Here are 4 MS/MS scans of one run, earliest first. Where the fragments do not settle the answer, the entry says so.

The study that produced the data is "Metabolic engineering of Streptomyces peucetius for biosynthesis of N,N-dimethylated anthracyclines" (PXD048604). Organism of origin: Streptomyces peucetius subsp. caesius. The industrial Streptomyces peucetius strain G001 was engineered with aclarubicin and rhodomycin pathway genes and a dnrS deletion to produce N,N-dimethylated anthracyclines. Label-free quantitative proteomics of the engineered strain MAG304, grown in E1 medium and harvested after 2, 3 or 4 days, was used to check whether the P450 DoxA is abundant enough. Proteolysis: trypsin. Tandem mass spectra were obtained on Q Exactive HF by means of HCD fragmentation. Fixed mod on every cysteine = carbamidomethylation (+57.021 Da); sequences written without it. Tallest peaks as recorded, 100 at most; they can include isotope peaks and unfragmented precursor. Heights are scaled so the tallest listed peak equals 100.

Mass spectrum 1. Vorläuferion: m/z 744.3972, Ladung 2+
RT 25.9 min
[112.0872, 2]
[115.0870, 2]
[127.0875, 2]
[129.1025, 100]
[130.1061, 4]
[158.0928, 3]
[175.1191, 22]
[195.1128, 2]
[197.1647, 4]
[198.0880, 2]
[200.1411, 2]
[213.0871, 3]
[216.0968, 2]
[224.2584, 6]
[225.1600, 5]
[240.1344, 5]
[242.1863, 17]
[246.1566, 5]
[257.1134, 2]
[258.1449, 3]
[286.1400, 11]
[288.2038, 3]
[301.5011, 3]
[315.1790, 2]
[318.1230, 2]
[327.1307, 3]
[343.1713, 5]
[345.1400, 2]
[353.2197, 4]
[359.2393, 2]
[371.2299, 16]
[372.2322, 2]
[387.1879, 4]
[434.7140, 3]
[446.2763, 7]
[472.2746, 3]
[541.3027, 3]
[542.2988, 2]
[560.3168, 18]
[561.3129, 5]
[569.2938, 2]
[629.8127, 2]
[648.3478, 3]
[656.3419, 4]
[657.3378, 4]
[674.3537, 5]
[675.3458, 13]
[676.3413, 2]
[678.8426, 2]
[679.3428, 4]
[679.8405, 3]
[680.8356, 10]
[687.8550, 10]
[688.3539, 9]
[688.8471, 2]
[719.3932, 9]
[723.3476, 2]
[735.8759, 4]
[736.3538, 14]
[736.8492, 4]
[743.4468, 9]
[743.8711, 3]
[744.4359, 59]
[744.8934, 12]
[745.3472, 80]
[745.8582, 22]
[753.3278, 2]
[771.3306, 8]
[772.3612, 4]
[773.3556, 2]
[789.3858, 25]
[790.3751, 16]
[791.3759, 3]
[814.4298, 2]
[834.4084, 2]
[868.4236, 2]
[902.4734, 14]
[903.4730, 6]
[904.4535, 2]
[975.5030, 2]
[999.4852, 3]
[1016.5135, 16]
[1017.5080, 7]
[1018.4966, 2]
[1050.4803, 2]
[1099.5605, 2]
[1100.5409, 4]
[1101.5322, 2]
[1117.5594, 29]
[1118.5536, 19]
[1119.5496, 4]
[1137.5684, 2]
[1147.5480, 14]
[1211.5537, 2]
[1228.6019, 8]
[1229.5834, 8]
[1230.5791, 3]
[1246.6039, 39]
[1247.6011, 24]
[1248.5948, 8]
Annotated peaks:
mz,ion
175.12,y(1)
288.20,y(2)
359.24,y(3)
446.28,y(4)
560.32,y(5)
674.35,y(6)
789.39,y(7)
902.47,y(8)
1016.51,y(9)
1117.56,y(10)
1246.60,y(11)
687.86,y(12)^2
242.19,b(2)
371.23,b(3)
472.27,b(4)
814.43,b(7)
158.09,y(1)-NH3
542.30,y(5)-H2O
656.34,y(6)-H2O
772.36,y(7)-NH3
999.49,y(9)-NH3
1099.56,y(10)-H2O
1100.54,y(10)-NH3
1228.60,y(11)-H2O
1229.58,y(11)-NH3
678.84,y(12)-H2O^2
679.34,y(12)-NH3^2
225.16,b(2)-NH3
353.22,b(3)-H2O
569.29,b(5)-NH3
735.88,prec-NH3^2
198.09,int TN-H2O
216.10,int TN
240.13,int KE-H2O
258.14,int KE
327.13,int ETN-H2O
345.14,int ETN
112.09,imm(R-NH3)
372.23,b(3)+i
679.84,y(12)-NH3^2+i
688.35,y(12)^2+i
903.47,y(8)+i
1017.51,y(9)+i
1118.55,y(10)+i
1119.55,y(10)+2i
1230.58,y(11)-NH3+i
1247.60,y(11)+i
1248.59,y(11)+2i
Ranking:
- LKETNLN[+0.9840]NNSALR 70%
- LKETNLNN[+0.9840]NSALR 30%

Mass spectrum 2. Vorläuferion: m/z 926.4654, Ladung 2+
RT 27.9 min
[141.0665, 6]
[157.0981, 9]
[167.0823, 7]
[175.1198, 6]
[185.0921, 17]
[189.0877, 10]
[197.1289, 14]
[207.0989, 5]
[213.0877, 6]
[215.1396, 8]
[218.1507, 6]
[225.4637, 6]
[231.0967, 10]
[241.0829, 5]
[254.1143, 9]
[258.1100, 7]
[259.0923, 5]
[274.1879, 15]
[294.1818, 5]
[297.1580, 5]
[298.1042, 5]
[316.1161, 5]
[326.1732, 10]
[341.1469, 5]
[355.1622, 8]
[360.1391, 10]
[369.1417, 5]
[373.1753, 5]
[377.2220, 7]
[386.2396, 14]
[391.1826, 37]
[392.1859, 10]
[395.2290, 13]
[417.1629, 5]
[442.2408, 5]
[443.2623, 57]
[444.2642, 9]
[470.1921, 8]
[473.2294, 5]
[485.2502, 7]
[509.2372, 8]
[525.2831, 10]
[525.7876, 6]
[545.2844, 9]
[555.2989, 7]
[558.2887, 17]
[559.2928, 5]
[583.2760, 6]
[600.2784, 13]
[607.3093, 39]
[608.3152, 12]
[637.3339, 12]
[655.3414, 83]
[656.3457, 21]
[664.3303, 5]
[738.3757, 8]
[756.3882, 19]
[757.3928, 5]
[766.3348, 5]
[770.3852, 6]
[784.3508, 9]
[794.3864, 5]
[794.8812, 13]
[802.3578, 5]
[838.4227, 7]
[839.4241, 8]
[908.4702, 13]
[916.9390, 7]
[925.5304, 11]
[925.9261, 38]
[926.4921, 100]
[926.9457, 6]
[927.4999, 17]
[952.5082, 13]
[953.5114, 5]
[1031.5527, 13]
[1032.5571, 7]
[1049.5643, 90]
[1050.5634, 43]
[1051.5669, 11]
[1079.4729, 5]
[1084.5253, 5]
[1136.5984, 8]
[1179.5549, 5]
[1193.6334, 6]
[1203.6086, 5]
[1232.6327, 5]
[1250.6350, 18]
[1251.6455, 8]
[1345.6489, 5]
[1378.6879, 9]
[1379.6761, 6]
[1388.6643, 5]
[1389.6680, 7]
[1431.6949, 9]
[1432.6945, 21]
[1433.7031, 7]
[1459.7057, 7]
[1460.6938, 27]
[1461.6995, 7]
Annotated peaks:
mz,ion
218.15,y(2)
386.24,y(4)
443.26,y(5)
558.29,y(6)
655.34,y(7)
756.39,y(8)
952.51,y(10)
1049.56,y(11)
525.28,y(11)^2
1136.60,y(12)
1193.63,y(13)
1250.64,y(14)
1378.69,y(16)
215.14,b(2)
473.23,b(4)
802.36,b(9)
738.38,y(8)-H2O
838.42,y(9)-NH3
1031.55,y(11)-H2O
1232.63,y(14)-H2O
197.13,b(2)-H2O
326.17,b(3)-H2O
583.28,b(6)-H2O
784.35,b(9)-H2O
157.10,int SP-CO
167.08,int SP-H2O
185.09,int SP
213.09,int PN[+0.9840]
231.10,int TE
241.08,int EE-H2O
258.11,int EGA
259.09,int EE
294.18,int PPV
297.16,int GPAA
298.10,int EEG-H2O
316.12,int EEG
341.15,int N[+0.9840]GPA
360.14,int TEE
395.23,int PPVT
417.16,int TEEG
509.24,int PN[+0.9840]GPAA
607.31,int PPVTPN[+0.9840]
444.26,y(5)+i
525.79,y(11)^2+i
559.29,y(6)+i
608.32,int PPVTPN[+0.9840]+i
656.35,y(7)+i
757.39,y(8)+i
839.42,y(9)-NH3+i
953.51,y(10)+i
1032.56,y(11)-H2O+i
1050.56,y(11)+i
1051.57,y(11)+2i
1251.65,y(14)+i
Ranking:
- ITEEGAGGSPPVTPN[+0.9840]GPAAK selected as M+1 85%

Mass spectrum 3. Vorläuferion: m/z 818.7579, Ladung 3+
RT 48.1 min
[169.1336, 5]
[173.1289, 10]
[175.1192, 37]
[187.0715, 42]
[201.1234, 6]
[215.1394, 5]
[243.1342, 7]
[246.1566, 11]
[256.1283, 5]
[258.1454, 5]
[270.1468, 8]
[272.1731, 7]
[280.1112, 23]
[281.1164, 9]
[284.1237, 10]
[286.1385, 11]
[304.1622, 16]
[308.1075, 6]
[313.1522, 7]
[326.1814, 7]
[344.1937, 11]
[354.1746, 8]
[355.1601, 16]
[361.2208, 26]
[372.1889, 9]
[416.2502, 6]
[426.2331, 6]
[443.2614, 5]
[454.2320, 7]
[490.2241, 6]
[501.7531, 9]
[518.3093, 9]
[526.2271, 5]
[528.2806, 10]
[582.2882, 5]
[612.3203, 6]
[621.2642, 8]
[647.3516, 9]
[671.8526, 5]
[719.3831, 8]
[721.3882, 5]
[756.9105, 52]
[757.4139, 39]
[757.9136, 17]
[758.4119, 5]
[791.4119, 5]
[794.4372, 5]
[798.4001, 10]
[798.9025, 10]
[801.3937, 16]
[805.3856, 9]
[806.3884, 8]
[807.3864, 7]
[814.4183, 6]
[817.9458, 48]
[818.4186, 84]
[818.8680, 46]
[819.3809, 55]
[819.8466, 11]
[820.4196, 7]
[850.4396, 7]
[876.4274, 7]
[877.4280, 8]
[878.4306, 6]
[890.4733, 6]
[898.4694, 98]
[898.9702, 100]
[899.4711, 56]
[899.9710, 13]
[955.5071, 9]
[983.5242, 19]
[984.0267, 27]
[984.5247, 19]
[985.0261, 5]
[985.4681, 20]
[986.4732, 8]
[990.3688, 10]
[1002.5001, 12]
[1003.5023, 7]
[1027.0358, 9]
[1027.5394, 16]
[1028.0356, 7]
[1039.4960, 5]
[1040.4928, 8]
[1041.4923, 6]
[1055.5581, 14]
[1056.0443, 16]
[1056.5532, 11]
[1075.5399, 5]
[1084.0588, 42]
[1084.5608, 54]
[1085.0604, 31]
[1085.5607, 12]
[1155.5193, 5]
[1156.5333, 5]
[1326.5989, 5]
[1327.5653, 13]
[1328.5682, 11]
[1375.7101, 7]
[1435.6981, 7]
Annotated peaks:
mz,ion
175.12,y(1)
361.22,y(3)
719.38,y(6)
1002.50,y(9)
501.75,y(9)^2
671.85,y(12)^2
721.39,y(13)^2
756.91,y(14)^2
814.42,y(15)^2
898.47,y(17)^2
983.52,y(19)^2
1027.04,y(20)^2
1055.56,y(21)^2
1084.06,y(22)^2
187.07,b(2)
286.14,b(3)
344.19,y(3)-NH3
985.47,y(9)-NH3
1075.54,y(22)-NH3^2
526.23,b(7)-H2O
258.15,a(3)
284.12,int PAD
355.16,int PADA
454.23,int PADAV
582.29,int PADAVQ
757.41,y(14)^2+i
757.91,y(14)^2+2i
758.41,y(14)^2+3i
898.97,y(17)^2+i
899.47,y(17)^2+2i
899.97,y(17)^2+3i
984.03,y(19)^2+i
984.52,y(19)^2+2i
985.03,y(19)^2+3i
986.47,y(9)-NH3+i
1003.50,y(9)+i
1027.54,y(20)^2+i
1028.04,y(20)^2+2i
1084.56,y(22)^2+i
1085.06,y(22)^2+2i
1085.56,y(22)^2+3i
Ranking:
- DAVGGSGLPADAVQLVPGESRDSVR selected as M+2 99%

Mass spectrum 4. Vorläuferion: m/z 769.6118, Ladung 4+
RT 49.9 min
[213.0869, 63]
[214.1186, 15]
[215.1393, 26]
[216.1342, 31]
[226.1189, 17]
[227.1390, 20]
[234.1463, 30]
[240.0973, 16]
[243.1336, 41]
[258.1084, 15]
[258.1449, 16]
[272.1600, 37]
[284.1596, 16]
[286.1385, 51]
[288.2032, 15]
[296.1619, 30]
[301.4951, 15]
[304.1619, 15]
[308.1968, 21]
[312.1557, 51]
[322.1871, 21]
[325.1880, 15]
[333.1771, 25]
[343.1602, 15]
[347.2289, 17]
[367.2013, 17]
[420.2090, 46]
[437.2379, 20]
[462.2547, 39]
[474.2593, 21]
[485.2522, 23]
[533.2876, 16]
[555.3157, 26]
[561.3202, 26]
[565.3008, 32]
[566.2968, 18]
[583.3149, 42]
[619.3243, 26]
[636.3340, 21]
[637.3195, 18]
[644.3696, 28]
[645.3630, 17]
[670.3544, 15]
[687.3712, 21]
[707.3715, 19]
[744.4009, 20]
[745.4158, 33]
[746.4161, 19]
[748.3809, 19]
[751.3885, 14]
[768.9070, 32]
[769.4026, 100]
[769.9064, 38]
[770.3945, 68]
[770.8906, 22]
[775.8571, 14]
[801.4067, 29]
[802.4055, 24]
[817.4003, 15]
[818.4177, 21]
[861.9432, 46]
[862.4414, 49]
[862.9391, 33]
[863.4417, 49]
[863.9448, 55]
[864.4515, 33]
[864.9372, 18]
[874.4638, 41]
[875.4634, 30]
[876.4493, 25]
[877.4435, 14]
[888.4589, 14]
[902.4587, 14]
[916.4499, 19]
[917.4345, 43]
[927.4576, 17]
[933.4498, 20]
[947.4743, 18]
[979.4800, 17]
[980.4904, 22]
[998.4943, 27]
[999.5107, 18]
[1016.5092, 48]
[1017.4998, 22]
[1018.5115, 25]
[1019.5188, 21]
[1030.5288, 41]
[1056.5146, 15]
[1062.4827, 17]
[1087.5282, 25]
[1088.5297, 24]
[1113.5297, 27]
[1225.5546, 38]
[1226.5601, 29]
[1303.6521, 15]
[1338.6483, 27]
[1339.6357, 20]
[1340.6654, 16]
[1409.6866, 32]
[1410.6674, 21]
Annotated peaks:
mz,ion
234.15,y(2)
347.23,y(3)
462.25,y(4)
561.32,y(5)
818.42,y(7)
933.45,y(8)
1062.48,y(9)
1225.55,y(10)
1338.65,y(11)
1409.69,y(12)
216.13,y(2)-H2O
272.16,y(5)-H2O^2
801.41,y(7)-NH3
802.41,y(7)-NH3+i
1226.56,y(10)+i
Ranking:
- NANDDGTFKSDEELKALYEDEQVDLSK selected as M+2 85%